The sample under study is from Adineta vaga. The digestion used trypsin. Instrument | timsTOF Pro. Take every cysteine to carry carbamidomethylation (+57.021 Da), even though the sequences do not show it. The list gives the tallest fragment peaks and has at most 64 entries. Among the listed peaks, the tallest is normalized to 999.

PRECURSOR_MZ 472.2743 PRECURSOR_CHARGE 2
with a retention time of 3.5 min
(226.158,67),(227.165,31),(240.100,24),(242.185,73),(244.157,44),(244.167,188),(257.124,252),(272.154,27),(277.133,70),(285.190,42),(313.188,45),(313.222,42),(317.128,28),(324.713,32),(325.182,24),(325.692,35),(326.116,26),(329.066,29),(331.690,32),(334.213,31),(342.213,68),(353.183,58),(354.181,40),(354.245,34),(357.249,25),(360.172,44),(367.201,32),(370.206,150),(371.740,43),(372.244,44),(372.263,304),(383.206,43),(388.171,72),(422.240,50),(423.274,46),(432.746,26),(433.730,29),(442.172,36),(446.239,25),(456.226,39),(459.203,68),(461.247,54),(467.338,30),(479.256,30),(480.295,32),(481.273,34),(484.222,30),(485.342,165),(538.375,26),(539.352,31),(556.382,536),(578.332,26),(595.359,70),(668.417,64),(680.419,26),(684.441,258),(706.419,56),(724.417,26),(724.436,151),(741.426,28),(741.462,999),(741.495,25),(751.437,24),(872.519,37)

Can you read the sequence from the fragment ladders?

The precursor has m/z 472.2743 and charge 2+, which gives a neutral mass of 942.534 Da.

Start at 19.018 (water plus a proton) and follow the y series from the C-terminus:
y2 244.167: +225.149 = perhaps K + P (order unknown)
y3 372.263: +128.096 = K
y4 485.342: +113.079 = L/I
y5 556.382: +71.040 = A
y6 684.441: +128.059 = Q
y7 741.462: +57.021 = G
y8 872.519: +131.057 = M
Final y -> MH+: 71.02 = A

b ladder as read from the N-terminus, with a proton (1.007) as the base:
b 388.171: +387.164 = an unresolved gap
b 459.203: +71.032 = A

Result: AMGQALK{225.149}, incomplete where a mass is shown. Mass does not tell L from I, so L stands for either.

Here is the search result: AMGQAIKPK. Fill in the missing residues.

225.149 = PK (calculated 225.148)
Its calculated mass is 942.532 Da, and the precursor gives 942.534.

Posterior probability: 0.99
Fragment assignments: [(741.462, "y7"), (556.382, "y5"), (372.263, "y3"), (684.441, "y6"), (257.124, "internal GQA"), (244.167, "y2"), (485.342, "y4"), (724.436, "y7-17"), (242.185, "internal IK"), (388.171, "b4"), (459.203, "b5"), (226.158, "y2-18"), (313.188, "internal QAI"), (360.172, "a4"), (313.222, "internal AIK"), (872.519, "y8"), (442.172, "b5-17"), (539.352, "y5-17"), (334.213, "y6-17(2+)"), (467.338, "y4-18"), (317.128, "internal MGQ")]